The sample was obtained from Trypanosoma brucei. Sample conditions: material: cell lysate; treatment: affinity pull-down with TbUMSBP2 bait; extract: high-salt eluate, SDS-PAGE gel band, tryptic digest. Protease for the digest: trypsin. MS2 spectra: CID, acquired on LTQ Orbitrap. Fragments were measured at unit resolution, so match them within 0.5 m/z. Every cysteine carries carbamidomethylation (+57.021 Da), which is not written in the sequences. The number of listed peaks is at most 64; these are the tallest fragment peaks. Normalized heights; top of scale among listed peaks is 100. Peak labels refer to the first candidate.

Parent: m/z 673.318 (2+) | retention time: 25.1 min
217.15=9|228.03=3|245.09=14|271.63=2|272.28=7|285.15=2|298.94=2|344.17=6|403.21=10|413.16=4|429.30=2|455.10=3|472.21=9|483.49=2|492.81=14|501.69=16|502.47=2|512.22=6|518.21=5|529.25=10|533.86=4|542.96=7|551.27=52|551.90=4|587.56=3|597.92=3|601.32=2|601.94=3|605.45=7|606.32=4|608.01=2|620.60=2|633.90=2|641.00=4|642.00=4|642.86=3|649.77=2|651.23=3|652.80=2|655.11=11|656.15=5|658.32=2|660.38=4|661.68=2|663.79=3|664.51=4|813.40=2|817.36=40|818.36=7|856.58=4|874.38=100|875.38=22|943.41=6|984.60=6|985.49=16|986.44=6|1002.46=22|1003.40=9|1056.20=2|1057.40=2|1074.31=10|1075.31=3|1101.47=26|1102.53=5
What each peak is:
y2 272.28
y3 403.21
y4 518.21
y7 817.36
y8 874.38
y9 1002.46
y9^2 501.69
y10 1101.47
y10^2 551.27
b2 245.09
b3 344.17
b4 472.21
b5 529.25
b9 943.41
b10 1074.31
y9-NH3 985.49
y9-H2O^2 492.81
b5-NH3 512.22
b10-NH3 1057.40
a2 217.15
y7 M+1 818.36
y8 M+1 875.38
y9-NH3 M+1 986.44
y9 M+1 1003.40
b10 M+1 1075.31
y10 M+1 1102.53
First choice: MIVQGPDSDMPR
Probability: 99%
Mods: none; Elemental formula: C55H92N16O19S2; Theoretical neutral mass: 1344.6166 Da; Bond coverage: 7 of 11; Protein match: Probable eukaryotic initiation factor 4A (Tb10.61.2130, Q388E8); Position in protein: 333-344; Species: Trypanosoma brucei; Measured neutral mass: 1344.621 Da